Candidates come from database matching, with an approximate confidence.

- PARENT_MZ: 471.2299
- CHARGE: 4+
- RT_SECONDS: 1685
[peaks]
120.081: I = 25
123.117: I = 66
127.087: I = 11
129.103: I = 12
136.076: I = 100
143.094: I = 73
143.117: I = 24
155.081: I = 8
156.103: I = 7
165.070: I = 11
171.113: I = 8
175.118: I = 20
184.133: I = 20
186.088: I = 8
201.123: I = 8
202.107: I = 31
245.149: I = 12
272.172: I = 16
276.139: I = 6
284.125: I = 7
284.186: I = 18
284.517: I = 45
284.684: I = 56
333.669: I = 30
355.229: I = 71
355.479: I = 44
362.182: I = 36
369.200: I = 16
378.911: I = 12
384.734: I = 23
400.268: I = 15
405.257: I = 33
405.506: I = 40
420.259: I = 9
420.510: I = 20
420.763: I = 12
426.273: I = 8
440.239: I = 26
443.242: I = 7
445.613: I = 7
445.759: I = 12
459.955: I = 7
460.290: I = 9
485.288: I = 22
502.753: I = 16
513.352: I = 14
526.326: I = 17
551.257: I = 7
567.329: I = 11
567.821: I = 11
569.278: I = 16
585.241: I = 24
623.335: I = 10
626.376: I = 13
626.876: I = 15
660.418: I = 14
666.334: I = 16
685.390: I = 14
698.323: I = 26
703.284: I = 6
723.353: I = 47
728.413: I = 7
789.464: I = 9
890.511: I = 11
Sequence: GQHFDIYQGIGPEAGHR (high)
Modifications: none
Formula: C83H120N26O25
Monoisotopic mass: 1880.8918 Da
Share of listed intensity explained: 31%
Bond coverage: 9 of 16
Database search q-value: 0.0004
From protein: Membrane-bound lytic murein transglycosylase A (mltA, P0A936)
Protein positions: 324-340
Residues whose order the peaks leave open: G1-Q2, H3-D5, Y7-I10, G15-H16
Fragment annotation:
120.081	imm. F
136.076	imm. Y
175.118	y1+
186.088	b2+
276.139	y5-H2O++
284.125	int GPE
333.669	y6++
362.182	y7++
369.200	y3+
440.239	y4+
502.753	y10-NH3++
569.278	y5+
585.241	b5+
666.334	y6+
698.323	b6+
723.353	y7+

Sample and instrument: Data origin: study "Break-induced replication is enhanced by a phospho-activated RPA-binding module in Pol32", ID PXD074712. Species in the dataset: Escherichia coli and Saccharomyces cerevisiae. The sample: material: recombinant Trx-Pol32 RBM (aa 248-264) fusion protein expressed in E. coli; treatment: in vitro kinase reaction with TAP-tagged Cka2. Proteolysis: trypsin. Which instrument and fragmentation? Orbitrap Exploris 480 and HCD.